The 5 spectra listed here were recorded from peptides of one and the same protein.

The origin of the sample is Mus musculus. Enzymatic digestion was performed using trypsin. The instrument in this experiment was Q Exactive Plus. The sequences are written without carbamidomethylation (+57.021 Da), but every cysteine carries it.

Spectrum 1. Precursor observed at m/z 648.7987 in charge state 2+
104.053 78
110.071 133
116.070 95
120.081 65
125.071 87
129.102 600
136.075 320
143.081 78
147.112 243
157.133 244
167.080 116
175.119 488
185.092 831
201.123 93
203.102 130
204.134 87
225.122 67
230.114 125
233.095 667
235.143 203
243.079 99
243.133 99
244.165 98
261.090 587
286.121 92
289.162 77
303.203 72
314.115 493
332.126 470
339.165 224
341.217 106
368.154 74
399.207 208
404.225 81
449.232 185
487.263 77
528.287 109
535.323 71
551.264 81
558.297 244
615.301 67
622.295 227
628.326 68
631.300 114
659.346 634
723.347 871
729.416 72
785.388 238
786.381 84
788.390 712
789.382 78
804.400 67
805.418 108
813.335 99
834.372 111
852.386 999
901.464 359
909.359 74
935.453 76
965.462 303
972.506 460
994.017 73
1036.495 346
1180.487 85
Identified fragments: 175.119 = y1 | 404.225 = y3 | 551.264 = y4 | 622.295 = y5 | 723.347 = y6 | 852.386 = y7 | 965.462 = y8 | 1036.495 = y9 | 261.090 = b2 | 332.126 = b3 | 487.263 = y4-CH4SO | 558.297 = y5-CH4SO | 659.346 = y6-CH4SO | 788.390 = y7-CH4SO | 834.372 = y7-H2O | 972.506 = y9-CH4SO | 243.079 = b2-H2O | 314.115 = b3-H2O | 233.095 = a2 | 225.122 = int. LE-H2O | 230.114 = int. TQ | 243.133 = int. LE | 104.053 = M immonium
Best candidate: EMALETAM(+15.99)TQR
Estimated confidence: 99%

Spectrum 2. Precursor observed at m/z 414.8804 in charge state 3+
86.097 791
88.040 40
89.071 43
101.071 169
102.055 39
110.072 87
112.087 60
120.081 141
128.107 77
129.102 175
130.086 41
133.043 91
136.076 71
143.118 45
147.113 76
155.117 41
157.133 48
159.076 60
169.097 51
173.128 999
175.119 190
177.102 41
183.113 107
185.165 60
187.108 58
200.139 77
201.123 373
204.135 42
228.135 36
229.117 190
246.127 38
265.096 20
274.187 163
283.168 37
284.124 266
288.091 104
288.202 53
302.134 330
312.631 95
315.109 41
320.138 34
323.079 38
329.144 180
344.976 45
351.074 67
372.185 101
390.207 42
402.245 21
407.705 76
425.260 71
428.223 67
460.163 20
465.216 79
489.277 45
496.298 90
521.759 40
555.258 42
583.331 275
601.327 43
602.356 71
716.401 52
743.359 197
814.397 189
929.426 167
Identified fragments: 175.119 = y1 | 288.202 = y2 | 425.260 = y3 | 496.298 = y4 | 583.331 = y5 | 743.359 = y6 | 372.185 = y6++ | 814.397 = y7 | 407.705 = y7++ | 929.426 = y8 | 465.216 = y8++ | 521.759 = y9++ | 201.123 = b2 | 183.113 = b2-H2O | 173.128 = a2 | 159.076 = int. SA | 229.117 = int. LD | 86.097 = L/I immonium | 88.040 = D immonium | 110.072 = H immonium | 112.087 = R-NH3 immonium | 133.043 = C(cam) immonium
Best candidate: TVLDACSAHIR
Estimated confidence: 99%

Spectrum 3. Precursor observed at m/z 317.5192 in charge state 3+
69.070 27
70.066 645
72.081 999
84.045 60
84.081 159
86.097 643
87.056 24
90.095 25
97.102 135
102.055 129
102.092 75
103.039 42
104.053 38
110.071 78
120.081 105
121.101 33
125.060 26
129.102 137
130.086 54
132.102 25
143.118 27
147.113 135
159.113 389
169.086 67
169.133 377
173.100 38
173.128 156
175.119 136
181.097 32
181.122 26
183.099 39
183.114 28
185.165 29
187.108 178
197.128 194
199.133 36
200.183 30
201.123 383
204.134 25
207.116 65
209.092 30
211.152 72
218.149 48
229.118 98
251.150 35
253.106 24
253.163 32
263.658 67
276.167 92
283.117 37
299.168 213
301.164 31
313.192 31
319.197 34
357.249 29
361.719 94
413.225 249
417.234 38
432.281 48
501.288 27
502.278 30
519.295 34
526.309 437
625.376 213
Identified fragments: 175.119 = y1 | 276.167 = y2 | 413.225 = y3 | 207.116 = y3++ | 526.309 = y4 | 263.658 = y4++ | 625.376 = y5 | 313.192 = y5++ | 361.719 = y6++ | 229.118 = b2 | 417.234 = y7-H2O++ | 201.123 = a2 | 169.133 = int. PV-CO | 197.128 = int. PV | 251.150 = int. IH | 70.066 = P immonium | 72.081 = V immonium | 84.045 = E-H2O immonium | 86.097 = L/I immonium | 102.055 = E immonium | 110.071 = H immonium
Best candidate: VEPVIHTR
Estimated confidence: 99%

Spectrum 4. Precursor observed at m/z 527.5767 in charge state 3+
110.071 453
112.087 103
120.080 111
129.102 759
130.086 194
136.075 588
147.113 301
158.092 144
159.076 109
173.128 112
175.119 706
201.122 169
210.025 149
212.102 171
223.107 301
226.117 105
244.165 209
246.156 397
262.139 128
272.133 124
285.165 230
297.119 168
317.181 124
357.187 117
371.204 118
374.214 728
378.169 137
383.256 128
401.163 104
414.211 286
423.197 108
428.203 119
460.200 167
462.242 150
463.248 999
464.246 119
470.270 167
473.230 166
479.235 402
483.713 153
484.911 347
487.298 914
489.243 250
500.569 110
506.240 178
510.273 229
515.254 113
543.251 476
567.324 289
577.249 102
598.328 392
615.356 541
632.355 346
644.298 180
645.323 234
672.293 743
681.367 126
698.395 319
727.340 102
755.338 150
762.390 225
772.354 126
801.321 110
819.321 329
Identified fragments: 175.119 = y1 | 246.156 = y2 | 374.214 = y3 | 487.298 = y4 | 615.356 = y5 | 762.390 = y6 | 285.165 = b2 | 414.211 = b3 | 543.251 = b4 | 672.293 = b5 | 819.321 = b6 | 158.092 = y1-NH3 | 357.187 = y3-NH3 | 470.270 = y4-NH3 | 598.328 = y5-NH3 | 698.395 = y6-CH4SO | 801.321 = b6-H2O | 401.163 = b6-H2O++ | 515.254 = a4 | 644.298 = a5 | 506.240 = precursor-CH4SO+++ | 112.087 = R-NH3 immonium
Best candidate: RQEEEM(+15.99)M(+15.99)QLQAR
Estimated confidence: 99%

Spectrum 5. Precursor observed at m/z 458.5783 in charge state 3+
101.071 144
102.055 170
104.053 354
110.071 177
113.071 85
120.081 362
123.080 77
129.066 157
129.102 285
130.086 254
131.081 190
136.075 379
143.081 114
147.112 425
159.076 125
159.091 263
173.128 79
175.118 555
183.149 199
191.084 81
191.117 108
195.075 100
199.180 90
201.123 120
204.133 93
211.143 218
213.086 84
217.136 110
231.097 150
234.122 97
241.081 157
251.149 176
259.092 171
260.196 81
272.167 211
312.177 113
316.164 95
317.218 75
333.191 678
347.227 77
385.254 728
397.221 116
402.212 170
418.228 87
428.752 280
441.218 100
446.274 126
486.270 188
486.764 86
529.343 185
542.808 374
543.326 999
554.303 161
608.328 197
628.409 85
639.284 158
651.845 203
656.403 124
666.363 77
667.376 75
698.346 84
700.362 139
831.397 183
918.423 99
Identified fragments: 175.118 = y1 | 385.254 = y3 | 428.752 = y7++ | 486.270 = y8++ | 542.808 = y9++ | 608.328 = y10++ | 651.845 = y11++ | 159.076 = b2 | 131.081 = a2 | 104.053 = M immonium
Best candidate: ASMLDISRDPLR
Estimated confidence: 99%

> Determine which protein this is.
Tyrosine-protein phosphatase non-receptor type 13 (Ptpn13, Q64512).